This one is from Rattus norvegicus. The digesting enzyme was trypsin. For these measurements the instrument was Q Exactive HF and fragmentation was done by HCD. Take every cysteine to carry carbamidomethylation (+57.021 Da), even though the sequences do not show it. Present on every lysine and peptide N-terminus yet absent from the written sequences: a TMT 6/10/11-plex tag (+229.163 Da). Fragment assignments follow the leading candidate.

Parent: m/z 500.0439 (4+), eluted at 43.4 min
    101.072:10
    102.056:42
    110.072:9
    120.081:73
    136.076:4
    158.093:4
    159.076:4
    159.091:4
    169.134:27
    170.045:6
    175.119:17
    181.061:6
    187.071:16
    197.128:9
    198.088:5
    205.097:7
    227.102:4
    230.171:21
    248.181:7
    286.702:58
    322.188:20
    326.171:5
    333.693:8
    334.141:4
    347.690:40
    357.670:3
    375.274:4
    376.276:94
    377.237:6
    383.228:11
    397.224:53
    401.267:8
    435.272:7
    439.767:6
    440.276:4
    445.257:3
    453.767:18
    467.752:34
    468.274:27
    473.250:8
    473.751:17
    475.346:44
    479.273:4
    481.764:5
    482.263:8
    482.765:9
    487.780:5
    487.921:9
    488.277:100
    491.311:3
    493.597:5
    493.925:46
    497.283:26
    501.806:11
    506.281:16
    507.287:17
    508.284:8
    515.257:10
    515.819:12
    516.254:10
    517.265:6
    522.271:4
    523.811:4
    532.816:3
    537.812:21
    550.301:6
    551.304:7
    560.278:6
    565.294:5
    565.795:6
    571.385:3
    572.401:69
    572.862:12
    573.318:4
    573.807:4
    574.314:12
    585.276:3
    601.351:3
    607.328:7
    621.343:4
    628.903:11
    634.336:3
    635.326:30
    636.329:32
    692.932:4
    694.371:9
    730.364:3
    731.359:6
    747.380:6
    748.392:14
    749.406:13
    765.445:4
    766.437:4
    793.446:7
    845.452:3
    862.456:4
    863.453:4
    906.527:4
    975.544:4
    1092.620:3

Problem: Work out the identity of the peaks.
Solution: 376.28 y1, 475.35 y2, 572.40 y3, 286.70 y3^2, 765.45 y12^2, 383.23 y12^4, 468.27 b2, 694.37 b4, 347.69 b4^2, 793.45 b5, 397.22 b5^2, 906.53 b6, 453.77 b6^2, 497.28 b7^2, 1092.62 b8, 975.54 b7-H2O, 488.28 b7-H2O^2, 537.81 b8-H2O^2, 159.08 int GE-CO, 169.13 int PV-CO, 187.07 int GE, 197.13 int PV, 205.10 int FG, 227.10 int PE, 326.17 int PEV, 334.14 int FGE, 102.06 imm(E), 110.07 imm(H), 120.08 imm(F), 230.17 cleaved tag

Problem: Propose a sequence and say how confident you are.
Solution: THPEVISVFGEPVK (0.99)